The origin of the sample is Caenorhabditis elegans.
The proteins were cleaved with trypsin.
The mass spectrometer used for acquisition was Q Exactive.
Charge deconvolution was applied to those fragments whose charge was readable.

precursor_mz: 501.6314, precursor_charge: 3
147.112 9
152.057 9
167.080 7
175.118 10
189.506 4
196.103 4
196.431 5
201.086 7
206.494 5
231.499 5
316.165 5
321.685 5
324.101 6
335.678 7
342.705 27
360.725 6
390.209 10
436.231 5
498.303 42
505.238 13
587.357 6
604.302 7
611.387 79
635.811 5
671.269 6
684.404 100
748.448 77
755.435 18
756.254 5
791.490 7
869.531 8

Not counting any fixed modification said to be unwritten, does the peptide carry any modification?
Yes, this peptide has deamidation on N4.

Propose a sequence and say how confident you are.
RLIN(deam)LHAPAEVLR
How sure: near certain

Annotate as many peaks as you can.
175.118 is y1, 201.086 is internal-AE, 342.705 is y6 2+, 498.303 is b4, 587.357 is y5, 611.387 is b5, 684.404 is y6, 748.448 is b6, 755.435 is y7

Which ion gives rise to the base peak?
That's y6 at m/z 684.404, in other words the last 6 residues (PAEVLR), charge 1+.